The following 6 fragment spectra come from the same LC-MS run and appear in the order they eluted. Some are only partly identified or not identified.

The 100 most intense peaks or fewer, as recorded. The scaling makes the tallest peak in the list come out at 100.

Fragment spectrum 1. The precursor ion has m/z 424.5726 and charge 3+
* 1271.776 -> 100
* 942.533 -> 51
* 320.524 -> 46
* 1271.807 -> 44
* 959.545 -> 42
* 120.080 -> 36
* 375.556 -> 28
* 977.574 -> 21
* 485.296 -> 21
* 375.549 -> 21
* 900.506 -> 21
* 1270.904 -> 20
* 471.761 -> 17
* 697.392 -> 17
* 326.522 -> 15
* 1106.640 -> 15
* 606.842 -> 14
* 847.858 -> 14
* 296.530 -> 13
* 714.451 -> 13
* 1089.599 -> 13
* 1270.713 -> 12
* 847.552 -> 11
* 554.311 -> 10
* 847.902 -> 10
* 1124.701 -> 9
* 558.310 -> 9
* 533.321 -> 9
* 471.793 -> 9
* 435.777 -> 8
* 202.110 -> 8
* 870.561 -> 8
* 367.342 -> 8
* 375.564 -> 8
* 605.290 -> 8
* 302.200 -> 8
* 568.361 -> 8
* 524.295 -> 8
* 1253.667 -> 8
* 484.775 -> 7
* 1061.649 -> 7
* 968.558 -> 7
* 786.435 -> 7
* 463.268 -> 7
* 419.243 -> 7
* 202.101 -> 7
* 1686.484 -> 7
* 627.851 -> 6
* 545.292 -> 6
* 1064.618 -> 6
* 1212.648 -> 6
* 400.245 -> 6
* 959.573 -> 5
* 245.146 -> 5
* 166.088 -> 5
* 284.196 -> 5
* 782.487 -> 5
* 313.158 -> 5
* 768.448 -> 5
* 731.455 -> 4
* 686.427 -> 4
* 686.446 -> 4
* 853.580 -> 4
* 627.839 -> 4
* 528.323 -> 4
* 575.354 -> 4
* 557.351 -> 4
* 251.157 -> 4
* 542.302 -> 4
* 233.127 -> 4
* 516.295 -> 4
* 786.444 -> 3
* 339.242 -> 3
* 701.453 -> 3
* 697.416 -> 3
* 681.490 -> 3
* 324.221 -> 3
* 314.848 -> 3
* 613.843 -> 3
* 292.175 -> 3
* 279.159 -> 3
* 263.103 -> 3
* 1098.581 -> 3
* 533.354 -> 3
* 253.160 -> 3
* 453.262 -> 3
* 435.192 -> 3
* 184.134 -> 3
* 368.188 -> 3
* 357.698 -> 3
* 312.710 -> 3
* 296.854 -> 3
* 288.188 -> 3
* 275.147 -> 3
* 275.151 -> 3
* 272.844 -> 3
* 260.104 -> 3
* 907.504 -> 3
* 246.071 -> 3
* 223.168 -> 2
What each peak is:
m/z 166.088: y1 +F
m/z 313.158: y2 +F
m/z 697.392: y5 +RLD
m/z 558.310: y8++ +YVR
m/z 419.243: b3 +RYV
m/z 575.354: b4 +R
m/z 731.455: b5 +R
m/z 959.545: b7 +LD
m/z 1106.640: b8 +F
m/z 1098.581: y8-NH3
m/z 557.351: b4-H2O
m/z 942.533: b7-NH3
m/z 471.761: b7-NH3++
m/z 1089.599: b8-NH3
m/z 545.292: b8-NH3++
m/z 292.175: a2
m/z 120.080: imm F
Interpretation: RYVRRLDFF
Match confidence: 80%
Also possible: n/a
Observed mass: 1270.696 Da

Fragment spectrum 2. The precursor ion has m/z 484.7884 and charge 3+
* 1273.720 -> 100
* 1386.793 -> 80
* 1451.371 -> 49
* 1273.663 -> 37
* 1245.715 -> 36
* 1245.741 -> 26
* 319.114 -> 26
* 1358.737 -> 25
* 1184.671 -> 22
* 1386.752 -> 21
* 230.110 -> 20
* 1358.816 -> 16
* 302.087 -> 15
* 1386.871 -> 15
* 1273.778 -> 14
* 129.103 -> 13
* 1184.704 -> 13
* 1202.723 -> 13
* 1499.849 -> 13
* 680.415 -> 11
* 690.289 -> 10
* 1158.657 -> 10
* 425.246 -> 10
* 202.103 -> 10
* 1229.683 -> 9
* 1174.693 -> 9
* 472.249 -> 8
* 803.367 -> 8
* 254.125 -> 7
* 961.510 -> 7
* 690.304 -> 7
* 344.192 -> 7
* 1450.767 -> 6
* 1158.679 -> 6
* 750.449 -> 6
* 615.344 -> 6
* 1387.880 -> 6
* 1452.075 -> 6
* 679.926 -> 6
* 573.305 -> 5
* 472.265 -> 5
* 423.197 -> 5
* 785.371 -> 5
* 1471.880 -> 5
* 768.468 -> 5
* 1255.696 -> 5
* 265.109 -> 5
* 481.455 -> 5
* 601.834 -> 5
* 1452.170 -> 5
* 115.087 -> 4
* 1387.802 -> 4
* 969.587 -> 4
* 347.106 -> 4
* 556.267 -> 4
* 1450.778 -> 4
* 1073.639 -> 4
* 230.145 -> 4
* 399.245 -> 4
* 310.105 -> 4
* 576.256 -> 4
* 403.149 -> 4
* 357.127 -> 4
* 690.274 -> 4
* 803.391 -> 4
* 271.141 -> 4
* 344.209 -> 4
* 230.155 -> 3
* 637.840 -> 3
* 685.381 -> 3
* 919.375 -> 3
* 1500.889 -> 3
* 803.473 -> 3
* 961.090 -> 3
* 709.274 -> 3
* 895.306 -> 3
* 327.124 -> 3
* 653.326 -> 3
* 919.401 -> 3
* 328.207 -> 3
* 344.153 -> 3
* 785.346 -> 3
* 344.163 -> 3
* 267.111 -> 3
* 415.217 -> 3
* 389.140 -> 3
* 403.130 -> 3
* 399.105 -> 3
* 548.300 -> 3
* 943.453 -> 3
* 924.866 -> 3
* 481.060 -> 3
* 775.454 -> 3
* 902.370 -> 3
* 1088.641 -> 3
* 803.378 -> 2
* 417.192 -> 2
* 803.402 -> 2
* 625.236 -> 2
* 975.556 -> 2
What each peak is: no assignments
Interpretation: no peptide assigned
Observed mass: 1451.343 Da

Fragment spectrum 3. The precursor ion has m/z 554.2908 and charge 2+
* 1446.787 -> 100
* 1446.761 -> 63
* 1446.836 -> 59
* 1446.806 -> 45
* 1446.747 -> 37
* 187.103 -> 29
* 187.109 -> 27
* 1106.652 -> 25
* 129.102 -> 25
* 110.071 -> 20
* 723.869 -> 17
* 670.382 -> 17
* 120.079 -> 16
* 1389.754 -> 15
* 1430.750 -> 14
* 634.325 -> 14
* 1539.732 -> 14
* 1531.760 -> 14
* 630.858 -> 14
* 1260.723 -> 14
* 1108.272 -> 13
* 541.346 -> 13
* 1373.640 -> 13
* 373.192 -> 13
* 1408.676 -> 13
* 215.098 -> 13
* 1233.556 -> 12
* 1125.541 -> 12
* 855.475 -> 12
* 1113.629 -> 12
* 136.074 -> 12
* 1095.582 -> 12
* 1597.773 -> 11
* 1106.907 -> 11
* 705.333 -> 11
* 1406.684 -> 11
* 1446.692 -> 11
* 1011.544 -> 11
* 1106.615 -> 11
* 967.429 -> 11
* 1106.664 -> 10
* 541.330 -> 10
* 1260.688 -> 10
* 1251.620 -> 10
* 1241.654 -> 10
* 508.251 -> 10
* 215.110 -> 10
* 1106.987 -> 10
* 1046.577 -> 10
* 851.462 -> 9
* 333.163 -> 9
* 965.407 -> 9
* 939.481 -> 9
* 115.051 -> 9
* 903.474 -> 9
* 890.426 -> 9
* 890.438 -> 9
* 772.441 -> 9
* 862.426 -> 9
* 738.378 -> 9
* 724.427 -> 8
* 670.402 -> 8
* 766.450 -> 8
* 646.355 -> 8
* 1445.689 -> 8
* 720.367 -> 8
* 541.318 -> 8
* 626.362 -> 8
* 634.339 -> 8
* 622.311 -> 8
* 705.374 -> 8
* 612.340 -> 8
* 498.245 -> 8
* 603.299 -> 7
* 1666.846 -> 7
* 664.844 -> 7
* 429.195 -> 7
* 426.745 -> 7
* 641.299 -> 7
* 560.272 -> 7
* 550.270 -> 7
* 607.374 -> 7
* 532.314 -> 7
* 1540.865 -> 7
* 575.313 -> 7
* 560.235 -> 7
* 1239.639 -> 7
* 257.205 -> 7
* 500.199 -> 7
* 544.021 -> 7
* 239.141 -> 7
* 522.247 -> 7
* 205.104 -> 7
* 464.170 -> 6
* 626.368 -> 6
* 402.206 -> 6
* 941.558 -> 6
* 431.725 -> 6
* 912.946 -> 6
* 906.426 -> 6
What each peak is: no assignments
Interpretation: no peptide assigned
Observed mass: 1106.567 Da
Several fragments fit a peptide of similar m/z: DVGEYRAVTELGRPV (3+), giving y5 541.346, y6 670.382, b8 890.438, y11 1260.723, y12 1389.754, b13 1446.747, y13 1446.761

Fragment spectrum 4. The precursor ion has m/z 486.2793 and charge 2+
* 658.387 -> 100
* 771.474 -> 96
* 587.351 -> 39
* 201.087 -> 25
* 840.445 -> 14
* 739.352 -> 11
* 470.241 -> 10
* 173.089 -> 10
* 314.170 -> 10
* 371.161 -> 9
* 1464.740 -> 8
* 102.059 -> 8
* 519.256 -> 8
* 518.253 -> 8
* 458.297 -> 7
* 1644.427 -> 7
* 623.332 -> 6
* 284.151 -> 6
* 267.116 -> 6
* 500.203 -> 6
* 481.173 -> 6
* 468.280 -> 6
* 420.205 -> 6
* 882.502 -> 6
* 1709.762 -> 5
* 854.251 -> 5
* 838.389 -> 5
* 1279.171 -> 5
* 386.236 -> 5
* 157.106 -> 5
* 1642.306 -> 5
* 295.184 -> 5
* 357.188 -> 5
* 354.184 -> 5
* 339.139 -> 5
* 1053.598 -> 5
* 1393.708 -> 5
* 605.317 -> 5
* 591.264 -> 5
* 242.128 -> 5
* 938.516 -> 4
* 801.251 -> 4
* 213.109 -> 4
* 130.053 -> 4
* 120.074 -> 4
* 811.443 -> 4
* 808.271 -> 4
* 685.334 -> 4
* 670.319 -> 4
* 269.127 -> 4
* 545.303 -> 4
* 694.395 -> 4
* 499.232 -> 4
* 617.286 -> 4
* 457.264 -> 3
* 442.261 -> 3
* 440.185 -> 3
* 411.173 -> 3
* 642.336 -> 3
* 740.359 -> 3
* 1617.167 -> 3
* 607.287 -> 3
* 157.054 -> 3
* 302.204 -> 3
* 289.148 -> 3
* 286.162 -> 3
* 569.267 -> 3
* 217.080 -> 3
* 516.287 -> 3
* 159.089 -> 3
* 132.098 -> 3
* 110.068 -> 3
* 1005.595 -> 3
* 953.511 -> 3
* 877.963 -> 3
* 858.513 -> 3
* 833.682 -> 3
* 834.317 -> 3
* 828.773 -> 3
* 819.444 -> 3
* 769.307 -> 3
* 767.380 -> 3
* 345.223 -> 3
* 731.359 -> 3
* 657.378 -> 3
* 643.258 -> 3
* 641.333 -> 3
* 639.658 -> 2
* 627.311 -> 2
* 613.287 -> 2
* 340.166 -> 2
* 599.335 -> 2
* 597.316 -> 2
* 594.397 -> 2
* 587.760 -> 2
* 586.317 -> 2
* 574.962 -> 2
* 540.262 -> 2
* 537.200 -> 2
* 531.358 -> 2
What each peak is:
m/z 132.098: y1 +L
m/z 302.204: y3 +LG
m/z 458.297: y4 +R
m/z 587.351: y5 +E
m/z 658.387: y6 +A
m/z 771.474: y7 +L
m/z 386.236: y7++
m/z 201.087: b2 +AE
m/z 314.170: b3 +L
m/z 840.445: b8
m/z 641.333: y6-NH3
m/z 882.502: y8-H2O
m/z 442.261: y8-NH3++
m/z 173.089: a2
m/z 357.188: int(AER)
Interpretation: AELAERLGL
Match confidence: 90%
Also possible: n/a
Theoretical neutral mass: 970.5447 Da
Precursor error: -0.7 ppm
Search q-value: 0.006
Observed mass: 970.544 Da
Residues whose order the peaks leave open: A1-E2, L7-G8

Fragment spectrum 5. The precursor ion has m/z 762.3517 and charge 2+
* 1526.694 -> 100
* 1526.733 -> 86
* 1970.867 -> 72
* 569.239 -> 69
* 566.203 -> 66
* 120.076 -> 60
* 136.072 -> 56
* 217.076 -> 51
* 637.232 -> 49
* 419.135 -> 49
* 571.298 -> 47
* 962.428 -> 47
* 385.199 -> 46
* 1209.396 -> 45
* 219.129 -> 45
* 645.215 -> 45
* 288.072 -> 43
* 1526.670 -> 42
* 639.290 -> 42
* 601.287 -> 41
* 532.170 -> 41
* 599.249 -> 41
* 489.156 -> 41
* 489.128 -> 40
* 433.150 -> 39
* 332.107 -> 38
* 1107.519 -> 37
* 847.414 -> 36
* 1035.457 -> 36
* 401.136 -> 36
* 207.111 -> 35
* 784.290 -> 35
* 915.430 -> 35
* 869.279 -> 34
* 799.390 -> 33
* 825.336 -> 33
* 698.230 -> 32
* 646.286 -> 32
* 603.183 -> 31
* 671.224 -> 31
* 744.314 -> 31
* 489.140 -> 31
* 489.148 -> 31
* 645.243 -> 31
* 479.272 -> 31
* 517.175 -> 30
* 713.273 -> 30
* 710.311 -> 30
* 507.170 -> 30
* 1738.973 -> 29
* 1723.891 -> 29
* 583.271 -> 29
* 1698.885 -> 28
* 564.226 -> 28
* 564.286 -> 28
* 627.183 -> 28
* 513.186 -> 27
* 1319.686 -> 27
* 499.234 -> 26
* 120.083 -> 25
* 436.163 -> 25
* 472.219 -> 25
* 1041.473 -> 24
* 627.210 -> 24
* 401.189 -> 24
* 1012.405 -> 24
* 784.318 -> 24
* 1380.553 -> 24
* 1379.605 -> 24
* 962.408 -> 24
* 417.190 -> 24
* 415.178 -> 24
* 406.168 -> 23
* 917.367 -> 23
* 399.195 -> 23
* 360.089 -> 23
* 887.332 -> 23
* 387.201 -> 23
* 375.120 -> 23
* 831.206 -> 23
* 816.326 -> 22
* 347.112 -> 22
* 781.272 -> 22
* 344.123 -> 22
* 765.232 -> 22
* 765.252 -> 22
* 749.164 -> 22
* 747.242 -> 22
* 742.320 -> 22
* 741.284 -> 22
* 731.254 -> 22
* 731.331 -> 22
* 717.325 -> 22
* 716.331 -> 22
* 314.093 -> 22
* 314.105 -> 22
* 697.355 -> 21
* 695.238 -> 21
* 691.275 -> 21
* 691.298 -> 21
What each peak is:
m/z 219.129: y2 +IS
m/z 1107.519: y11
m/z 217.076: b2 +ES
m/z 417.190: b4 +LS
m/z 601.287: b6 +LA
m/z 716.331: b7 +D
m/z 962.408: b9 +MD
m/z 399.195: b4-H2O
Interpretation: ESLSLADMDNAASIS
Match confidence: 80%
Also possible: n/a
Observed mass: 1522.689 Da

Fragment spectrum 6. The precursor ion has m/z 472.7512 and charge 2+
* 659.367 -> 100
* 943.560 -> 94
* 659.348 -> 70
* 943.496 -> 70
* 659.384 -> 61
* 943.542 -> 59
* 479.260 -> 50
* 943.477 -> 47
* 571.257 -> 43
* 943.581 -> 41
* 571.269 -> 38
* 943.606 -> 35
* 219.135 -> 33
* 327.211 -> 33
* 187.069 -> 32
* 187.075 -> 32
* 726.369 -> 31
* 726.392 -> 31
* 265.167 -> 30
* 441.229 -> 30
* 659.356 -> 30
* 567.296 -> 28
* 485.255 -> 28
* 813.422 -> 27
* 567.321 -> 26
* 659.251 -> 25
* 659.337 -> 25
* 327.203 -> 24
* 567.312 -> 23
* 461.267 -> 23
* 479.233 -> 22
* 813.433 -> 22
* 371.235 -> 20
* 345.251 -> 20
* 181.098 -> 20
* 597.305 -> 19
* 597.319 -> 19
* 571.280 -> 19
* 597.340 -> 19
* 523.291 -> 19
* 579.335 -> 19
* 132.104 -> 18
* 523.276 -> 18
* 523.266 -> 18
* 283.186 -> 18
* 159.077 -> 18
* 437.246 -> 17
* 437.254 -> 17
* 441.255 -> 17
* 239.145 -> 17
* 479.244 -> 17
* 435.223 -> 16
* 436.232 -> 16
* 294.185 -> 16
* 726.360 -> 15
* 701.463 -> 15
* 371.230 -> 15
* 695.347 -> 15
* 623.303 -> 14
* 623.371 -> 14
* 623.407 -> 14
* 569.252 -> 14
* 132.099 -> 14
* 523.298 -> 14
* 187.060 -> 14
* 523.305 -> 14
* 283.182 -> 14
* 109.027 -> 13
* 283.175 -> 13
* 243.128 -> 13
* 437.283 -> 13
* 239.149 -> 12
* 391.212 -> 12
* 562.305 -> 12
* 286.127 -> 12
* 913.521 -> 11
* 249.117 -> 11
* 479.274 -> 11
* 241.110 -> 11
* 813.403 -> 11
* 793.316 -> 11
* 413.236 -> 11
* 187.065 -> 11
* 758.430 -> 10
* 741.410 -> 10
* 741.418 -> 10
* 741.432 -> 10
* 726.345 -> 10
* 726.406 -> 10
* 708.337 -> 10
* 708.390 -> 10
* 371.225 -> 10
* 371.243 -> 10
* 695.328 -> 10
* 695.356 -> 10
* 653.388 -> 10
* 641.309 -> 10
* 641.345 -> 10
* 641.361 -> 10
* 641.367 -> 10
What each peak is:
m/z 132.104: y1 +L
m/z 219.135: y2 +S
m/z 461.267: y4 +IE
m/z 562.305: y5 +T
m/z 659.356: y6 +P
m/z 758.430: y7 +V
m/z 187.069: b2 +GE
m/z 597.319: b6
m/z 726.369: b7 +E
m/z 813.403: b8 +S
m/z 641.345: y6-H2O
m/z 579.335: b6-H2O
m/z 708.337: b7-H2O
m/z 159.077: a2
Interpretation: GEVPTIESL
Match confidence: 90%
Also possible: n/a
Theoretical neutral mass: 943.4862 Da
Precursor error: +1.7 ppm
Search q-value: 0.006
Observed mass: 943.488 Da
Residues whose order the peaks leave open: G1-E2

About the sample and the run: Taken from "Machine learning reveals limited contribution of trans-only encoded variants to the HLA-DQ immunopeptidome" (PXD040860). The sample derives from Homo sapiens. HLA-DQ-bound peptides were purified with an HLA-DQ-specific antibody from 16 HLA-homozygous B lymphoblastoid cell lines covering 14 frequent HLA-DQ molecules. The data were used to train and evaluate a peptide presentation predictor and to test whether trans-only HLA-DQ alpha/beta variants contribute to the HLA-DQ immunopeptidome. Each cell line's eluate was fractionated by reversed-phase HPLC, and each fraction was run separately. Sample details: run type: fraction series; strain: IHW09075; material: HLA-homozygous B lymphoblastoid cells; medium: RPMI with 15% fetal bovine serum and sodium pyruvate; extract: HLA-DQ-bound peptides (SPVL3 antibody affinity eluate); fraction: RP-HPLC fraction 22. No enzymatic digestion preceded the measurement of these peptides. Acquired on TripleTOF 5600.